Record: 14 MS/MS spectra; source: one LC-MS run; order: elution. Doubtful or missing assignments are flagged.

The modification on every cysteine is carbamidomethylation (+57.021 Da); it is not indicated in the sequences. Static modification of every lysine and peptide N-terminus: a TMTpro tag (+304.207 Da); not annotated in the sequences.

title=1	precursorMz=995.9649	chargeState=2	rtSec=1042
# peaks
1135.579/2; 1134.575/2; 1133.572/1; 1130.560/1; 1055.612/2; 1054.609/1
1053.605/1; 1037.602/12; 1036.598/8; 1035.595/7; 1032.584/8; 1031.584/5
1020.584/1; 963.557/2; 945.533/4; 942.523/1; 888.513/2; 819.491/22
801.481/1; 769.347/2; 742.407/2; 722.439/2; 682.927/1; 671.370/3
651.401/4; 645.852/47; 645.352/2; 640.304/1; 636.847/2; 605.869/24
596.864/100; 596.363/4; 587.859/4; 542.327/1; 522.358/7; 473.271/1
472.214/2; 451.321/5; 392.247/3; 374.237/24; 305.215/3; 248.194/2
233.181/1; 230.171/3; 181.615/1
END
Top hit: not identified
Precursor neutral mass: 1989.915 Da

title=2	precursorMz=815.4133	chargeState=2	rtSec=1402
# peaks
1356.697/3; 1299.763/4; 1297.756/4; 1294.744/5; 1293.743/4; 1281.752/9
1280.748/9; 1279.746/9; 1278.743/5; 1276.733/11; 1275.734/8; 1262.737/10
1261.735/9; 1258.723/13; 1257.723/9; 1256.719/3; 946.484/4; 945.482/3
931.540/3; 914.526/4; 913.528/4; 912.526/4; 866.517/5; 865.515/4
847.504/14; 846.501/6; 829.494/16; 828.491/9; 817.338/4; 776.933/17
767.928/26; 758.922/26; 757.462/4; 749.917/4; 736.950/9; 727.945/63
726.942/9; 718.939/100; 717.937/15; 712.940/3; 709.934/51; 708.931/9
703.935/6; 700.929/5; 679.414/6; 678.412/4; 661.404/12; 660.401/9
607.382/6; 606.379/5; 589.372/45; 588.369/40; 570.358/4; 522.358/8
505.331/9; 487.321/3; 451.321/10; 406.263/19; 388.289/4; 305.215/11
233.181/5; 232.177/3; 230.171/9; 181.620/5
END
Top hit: TVT(ph)PASS(ph)AK
Match confidence: tentative
Competing matches: TVT(ph)PAS(ph)SAK (tentative)
The doubt is over which residue is modified.
Protein match: Dihydropyrimidinase-related protein 2 (Dpysl2, O08553) | Precursor neutral mass: 1628.812 Da
Labelled peaks (first sequence): whole tag 305.215 | b1 406.263 | y1 451.321 | b2-H2O 487.321 | b2 505.331 | y2 522.358 | b3-H3PO4 588.369 | y4-H3PO4 678.412 | y6-H3PO4 846.501

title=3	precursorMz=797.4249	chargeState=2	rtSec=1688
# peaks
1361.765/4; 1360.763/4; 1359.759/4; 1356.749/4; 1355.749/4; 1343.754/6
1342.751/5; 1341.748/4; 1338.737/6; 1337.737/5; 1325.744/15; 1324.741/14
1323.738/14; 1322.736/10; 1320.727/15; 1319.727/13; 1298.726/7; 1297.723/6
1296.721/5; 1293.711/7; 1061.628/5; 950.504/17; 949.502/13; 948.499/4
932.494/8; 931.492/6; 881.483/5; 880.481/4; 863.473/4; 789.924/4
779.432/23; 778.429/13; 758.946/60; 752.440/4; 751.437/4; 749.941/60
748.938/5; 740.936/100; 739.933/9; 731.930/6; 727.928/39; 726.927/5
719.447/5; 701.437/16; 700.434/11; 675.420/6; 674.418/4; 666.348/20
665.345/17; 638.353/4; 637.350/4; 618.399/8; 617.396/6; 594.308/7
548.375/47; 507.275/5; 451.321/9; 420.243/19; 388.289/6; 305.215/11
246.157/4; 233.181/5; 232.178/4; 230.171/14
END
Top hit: unknown
Precursor neutral mass: 1592.835 Da

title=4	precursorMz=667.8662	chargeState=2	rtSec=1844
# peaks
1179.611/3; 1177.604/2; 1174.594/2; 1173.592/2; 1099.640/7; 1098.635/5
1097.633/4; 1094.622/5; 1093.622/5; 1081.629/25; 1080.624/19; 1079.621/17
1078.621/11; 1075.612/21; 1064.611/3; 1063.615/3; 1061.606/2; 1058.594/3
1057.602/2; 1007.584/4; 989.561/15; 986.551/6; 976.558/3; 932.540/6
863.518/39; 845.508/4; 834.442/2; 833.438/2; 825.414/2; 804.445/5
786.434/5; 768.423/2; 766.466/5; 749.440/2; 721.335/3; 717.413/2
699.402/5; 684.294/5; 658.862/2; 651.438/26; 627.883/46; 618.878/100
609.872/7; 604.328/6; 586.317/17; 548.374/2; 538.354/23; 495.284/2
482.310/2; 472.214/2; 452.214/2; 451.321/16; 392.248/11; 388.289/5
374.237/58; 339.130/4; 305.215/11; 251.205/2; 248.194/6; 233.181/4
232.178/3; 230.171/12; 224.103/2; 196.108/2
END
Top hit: unassigned
Precursor neutral mass: 1333.718 Da

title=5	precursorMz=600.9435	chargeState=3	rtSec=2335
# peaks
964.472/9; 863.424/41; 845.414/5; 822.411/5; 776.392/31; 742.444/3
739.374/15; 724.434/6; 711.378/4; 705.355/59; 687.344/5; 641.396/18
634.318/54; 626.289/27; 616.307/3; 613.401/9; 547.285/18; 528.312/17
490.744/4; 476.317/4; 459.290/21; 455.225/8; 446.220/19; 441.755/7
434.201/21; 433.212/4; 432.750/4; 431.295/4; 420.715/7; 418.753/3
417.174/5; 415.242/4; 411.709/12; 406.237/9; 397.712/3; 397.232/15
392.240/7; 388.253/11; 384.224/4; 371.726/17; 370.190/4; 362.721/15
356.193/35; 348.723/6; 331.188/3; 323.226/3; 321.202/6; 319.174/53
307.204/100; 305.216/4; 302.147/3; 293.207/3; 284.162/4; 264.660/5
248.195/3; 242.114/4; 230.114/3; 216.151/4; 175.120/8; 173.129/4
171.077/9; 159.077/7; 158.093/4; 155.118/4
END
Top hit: T(ph)AS(ph)LTSAASIDGSR
Match confidence: confident
Competing matches: none close
Mass error: +3.2 ppm | Matched intensity: 49% | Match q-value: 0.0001 | Protein match: Protein NDRG2 (Ndrg2, Q9QYG0) | Precursor neutral mass: 1799.809 Da | Order taken from the database: T1-L4, G12-S13
Labelled peaks: y1-NH3 158.093 | internal-SA 159.077 | y1 175.120 | internal-SAA 230.114 | y3-NH3 302.147 | whole tag 305.216 | y3 319.174 | y4-NH3 417.174 | y4 434.201 | b2-H3PO4 459.290 | y5 547.285 | y6-H2O 616.307 | b3-H3PO4 626.289 | y6 634.318 | y7-H2O 687.344 | y7 705.355 | b4-H3PO4 739.374 | y8 776.392 | y9-H2O 845.414 | y9 863.424 | y10 964.472

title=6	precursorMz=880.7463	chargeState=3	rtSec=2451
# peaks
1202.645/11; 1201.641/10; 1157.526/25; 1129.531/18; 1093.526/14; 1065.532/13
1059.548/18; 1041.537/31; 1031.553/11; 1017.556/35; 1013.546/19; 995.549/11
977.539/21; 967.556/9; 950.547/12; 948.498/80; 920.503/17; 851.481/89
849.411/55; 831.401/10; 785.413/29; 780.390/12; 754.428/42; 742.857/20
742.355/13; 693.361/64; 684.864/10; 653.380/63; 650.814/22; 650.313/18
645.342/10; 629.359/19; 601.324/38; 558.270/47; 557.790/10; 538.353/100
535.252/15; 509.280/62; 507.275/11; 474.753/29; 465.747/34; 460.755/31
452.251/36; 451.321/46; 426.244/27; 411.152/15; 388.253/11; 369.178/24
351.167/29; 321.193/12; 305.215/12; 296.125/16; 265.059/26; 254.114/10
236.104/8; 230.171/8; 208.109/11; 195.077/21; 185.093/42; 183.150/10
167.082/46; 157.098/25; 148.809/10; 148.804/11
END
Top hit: M(ox)GPSSS(ph)PIPSPSPS(ph)PTDSK
Match confidence: confident
Competing matches: none close
Mass error: +3.1 ppm | Matched intensity: 64% | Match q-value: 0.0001 | Protein match: Protein kinase C gamma type (Prkcg, P63318) | Precursor neutral mass: 2639.217 Da | Order taken from the database: G2-S4, S6-I8, P9-S10, P11-S12, P13-S14
Labelled peaks: internal-PS-CO 157.098 | internal-PS-H2O 167.082 | internal-PS 185.093 | internal-S(ph)P 265.059 | whole tag 305.215 | internal-PSPS 369.178 | y5^2 426.244 | y1 451.321 | b1 452.251 | y6-H3PO4^2 460.755 | y2 538.353 | y7^2 558.270 | y9-H3PO4^2 601.324 | b4-CH4SO 629.359 | y9^2 650.313 | y9^2 isotope 650.814 | y3 653.380 | b4 693.361 | y11^2 742.355 | y11^2 isotope 742.857 | y4 754.428 | b5 780.390 | b6-H3PO4 849.411 | y5 851.481 | y6-H3PO4 920.503 | y7-H3PO4 1017.556 | b8-H3PO4 1059.548 | b8-CH4SO 1093.526 | a8 1129.531 | b8 1157.526 | y9-H3PO4 1201.641 | y9-H3PO4 isotope 1202.645

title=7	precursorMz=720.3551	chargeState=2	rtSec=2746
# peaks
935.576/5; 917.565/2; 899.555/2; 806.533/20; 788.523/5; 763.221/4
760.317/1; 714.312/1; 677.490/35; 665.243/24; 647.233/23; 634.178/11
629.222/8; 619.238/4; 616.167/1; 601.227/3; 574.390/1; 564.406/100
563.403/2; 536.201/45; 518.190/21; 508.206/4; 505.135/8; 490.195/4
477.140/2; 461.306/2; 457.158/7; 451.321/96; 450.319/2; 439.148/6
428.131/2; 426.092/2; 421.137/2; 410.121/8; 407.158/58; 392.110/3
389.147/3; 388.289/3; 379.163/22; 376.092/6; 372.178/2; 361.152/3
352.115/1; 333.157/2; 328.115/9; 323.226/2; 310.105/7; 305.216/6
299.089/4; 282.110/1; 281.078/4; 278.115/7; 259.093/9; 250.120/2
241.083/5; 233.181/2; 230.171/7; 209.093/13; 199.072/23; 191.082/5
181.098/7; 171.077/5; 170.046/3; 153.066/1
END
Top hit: not identified
Precursor neutral mass: 1438.696 Da

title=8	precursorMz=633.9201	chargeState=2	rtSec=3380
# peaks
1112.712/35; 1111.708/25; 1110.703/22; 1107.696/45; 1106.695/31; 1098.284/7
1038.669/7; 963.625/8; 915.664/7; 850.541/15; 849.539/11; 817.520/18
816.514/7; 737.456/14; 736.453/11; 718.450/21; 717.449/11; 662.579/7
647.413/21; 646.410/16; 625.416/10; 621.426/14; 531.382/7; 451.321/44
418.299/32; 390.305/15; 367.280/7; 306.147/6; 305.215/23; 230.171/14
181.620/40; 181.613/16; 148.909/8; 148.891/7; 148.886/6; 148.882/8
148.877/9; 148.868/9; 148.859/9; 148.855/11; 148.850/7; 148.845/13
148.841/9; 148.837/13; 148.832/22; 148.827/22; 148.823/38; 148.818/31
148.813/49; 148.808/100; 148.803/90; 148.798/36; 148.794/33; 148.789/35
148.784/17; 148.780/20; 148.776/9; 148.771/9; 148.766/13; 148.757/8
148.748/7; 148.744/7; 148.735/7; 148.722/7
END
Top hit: none found
Precursor neutral mass: 1265.826 Da

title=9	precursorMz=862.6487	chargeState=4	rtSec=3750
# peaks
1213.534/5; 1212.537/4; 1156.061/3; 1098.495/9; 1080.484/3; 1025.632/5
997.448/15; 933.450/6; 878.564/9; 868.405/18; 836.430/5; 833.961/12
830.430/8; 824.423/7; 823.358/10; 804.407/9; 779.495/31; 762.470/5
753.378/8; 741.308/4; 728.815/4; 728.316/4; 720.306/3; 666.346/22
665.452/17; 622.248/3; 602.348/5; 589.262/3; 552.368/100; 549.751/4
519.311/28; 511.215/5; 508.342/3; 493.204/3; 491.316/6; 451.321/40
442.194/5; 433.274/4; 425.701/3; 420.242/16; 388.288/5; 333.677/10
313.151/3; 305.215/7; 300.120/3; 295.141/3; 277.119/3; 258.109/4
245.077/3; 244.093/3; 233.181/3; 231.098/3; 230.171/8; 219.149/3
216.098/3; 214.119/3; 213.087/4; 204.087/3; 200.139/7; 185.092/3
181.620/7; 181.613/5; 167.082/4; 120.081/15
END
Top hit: DVM(ox)SDETNNEETES(ph)PSQEFVNITK
Match confidence: leaning
Competing matches: DVM(ox)SDETNNEETESPS(ph)QEFVNITK (doubtful); DVM(ox)SDETNNEET(ph)ESPSQEFVNITK (doubtful)
The doubt is over which residue is modified.
Protein match: Microtubule-associated protein 1B (Map1b, P14873) | Precursor neutral mass: 3446.566 Da
Labelled peaks (first sequence): immonium F 120.081 | internal-PS-H2O 167.082 | internal-PS 185.092 | internal-ET-H2O 213.087 | internal-VN 214.119 | internal-TN 216.098 | internal-ET 231.098 | internal-NE 244.093 | internal-DE 245.077 | internal-QE 258.109 | internal-EF 277.119 | internal-PSQ-H2O 295.141 | whole tag 305.215 | internal-PSQ 313.151 | b1 420.242 | internal-PSQE 442.194 | y1 451.321 | a2 491.316 | b2 519.311 | y2 552.368 | internal-PSQEF 589.262 | b3-CH4SO 602.348 | y3 665.452 | b3 666.346 | b4 753.378 | y4-NH3 762.470 | y4 779.495 | b5-CH4SO 804.407 | b5 868.405 | y5 878.564 | b6-CH4SO 933.450 | b6 997.448 | y6 1025.632 | b7-H2O 1080.484 | b7 1098.495 | b8 1212.537 | b8 isotope 1213.534

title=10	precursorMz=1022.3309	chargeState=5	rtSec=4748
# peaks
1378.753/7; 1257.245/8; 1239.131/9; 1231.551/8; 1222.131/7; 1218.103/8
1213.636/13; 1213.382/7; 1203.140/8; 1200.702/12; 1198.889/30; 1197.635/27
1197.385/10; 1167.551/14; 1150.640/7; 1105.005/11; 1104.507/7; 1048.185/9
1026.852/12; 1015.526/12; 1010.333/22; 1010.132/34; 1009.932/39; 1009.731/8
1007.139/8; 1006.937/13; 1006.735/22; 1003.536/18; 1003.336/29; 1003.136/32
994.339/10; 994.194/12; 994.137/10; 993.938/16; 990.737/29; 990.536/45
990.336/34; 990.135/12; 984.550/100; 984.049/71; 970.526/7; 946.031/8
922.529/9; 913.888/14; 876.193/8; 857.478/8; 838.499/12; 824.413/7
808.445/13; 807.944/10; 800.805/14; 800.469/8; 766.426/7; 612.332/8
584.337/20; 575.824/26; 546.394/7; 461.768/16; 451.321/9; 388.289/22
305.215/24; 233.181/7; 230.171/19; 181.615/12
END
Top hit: GSYM(ox)EVEDNRS(ph)QVETEDLILKPGVVHVIDIDRGEEK
Match confidence: leaning
Competing matches: GSYM(ox)EVEDNRSQVET(ph)EDLILKPGVVHVIDIDRGEEK (doubtful)
The doubt is over which residue is modified.
Protein match: Aquaporin-4 (Aqp4, P55088) | Precursor neutral mass: 5106.618 Da
Labelled peaks (first sequence): whole tag 305.215 | y1 451.321 | y5^2 461.768 | y7^2 575.824 | a3 584.337 | b3 612.332 | y4 766.426 | y16^3 800.469 | y16^3 isotope 800.805 | y11^2 807.944 | y11^2 isotope 808.445 | b5-CH4SO 824.413 | y12^2 857.478 | y5 922.529 | y15^2 984.049 | y15^2 isotope 984.550 | y7 1150.640 | b8-CH4SO 1167.551 | b8 1231.551 | y9 1378.753

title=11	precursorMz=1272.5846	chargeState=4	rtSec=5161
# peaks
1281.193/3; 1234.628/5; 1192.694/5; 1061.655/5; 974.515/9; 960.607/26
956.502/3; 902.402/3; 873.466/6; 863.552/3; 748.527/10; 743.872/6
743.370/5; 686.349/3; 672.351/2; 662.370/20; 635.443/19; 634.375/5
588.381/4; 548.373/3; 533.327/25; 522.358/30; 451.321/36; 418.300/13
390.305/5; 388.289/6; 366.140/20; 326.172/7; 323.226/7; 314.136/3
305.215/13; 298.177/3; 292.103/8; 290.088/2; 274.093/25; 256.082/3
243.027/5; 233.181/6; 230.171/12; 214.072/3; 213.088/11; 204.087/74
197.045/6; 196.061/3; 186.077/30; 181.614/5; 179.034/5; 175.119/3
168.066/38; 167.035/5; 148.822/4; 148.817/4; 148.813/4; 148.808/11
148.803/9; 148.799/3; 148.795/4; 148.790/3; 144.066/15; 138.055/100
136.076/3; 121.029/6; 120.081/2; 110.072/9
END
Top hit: unassigned
Precursor neutral mass: 5086.309 Da

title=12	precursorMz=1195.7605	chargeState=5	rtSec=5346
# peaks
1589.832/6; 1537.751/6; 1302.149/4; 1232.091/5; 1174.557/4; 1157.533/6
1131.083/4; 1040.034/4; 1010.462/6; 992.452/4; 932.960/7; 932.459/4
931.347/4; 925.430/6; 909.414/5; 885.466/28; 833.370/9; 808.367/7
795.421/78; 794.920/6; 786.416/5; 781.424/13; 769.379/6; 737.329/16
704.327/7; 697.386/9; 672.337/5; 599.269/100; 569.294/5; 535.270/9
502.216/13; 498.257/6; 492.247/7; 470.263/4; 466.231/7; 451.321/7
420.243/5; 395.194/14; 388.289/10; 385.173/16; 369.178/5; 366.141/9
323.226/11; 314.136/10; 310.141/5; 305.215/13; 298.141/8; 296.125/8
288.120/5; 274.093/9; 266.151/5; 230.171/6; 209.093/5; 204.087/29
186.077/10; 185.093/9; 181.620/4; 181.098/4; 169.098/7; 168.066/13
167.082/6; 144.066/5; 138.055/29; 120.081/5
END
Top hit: unknown
Precursor neutral mass: 5973.766 Da

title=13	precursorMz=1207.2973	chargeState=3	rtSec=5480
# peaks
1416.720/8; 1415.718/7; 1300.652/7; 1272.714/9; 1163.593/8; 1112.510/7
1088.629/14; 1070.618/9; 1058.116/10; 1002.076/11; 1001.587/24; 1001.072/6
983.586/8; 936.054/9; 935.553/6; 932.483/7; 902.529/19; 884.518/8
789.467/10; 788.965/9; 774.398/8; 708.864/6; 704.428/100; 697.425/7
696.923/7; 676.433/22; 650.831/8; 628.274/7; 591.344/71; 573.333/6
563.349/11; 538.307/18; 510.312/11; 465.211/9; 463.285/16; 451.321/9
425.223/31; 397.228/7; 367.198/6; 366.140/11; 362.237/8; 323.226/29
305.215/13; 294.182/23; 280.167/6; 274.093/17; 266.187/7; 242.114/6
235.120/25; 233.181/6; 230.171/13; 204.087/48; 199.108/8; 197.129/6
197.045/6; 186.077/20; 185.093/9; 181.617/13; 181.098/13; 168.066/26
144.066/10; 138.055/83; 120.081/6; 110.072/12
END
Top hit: no reliable match
Precursor neutral mass: 3618.870 Da

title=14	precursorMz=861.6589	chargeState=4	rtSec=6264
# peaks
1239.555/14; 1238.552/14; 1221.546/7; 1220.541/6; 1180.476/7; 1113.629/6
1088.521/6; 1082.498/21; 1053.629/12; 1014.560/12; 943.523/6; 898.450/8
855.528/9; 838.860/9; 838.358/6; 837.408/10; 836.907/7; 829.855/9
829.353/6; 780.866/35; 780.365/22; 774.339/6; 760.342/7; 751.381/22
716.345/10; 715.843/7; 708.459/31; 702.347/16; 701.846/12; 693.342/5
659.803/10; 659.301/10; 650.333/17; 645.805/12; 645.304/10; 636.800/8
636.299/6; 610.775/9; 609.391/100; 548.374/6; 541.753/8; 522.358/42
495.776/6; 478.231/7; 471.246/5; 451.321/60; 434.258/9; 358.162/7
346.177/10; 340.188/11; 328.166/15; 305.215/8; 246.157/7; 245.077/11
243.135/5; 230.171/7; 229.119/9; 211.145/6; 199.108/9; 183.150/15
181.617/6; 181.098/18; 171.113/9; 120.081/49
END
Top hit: ESETFS(ph)DSS(ph)PIEIIDEFPTFVSAK
Match confidence: leaning
Competing matches: ESETFS(ph)DS(ph)SPIEIIDEFPTFVSAK (doubtful)
The doubt is over which residue is modified.
Protein match: Reticulon-4 (Rtn4, Q99P72) | Precursor neutral mass: 3442.606 Da
Labelled peaks (first sequence): immonium F 120.081 | internal-PT-CO 171.113 | internal-PT-H2O 181.098 | internal-PI-CO 183.150 | internal-PT 199.108 | internal-PI 211.145 | internal-ID 229.119 | internal-IE 243.135 | internal-DE 245.077 | whole tag 305.215 | internal-FPT-H2O 328.166 | internal-PIE 340.188 | internal-FPT 346.177 | internal-IDE 358.162 | b1 434.258 | y1 451.321 | internal-EIID 471.246 | y2 522.358 | y3 609.391 | b3 650.333 | y4 708.459 | b4 751.381 | y5 855.528 | b5 898.450 | y7 1053.629 | b7-H3PO4 1082.498 | b7 1180.476

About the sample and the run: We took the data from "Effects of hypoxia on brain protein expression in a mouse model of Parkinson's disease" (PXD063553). Origin (species): Mus musculus. Recorded for this sample: strain: C57BL/6J; material: substantia nigra; extract: phosphopeptide enrichment (Fe-NTA); method: TMTpro multiplex, Orbitrap LC-MS/MS; mixed conditions: alpha-synuclein monomer or preformed fibril injection, normoxia (21% oxygen) or hypoxia (11% oxygen). Proteins were digested with trypsin. Peptides were fragmented with HCD.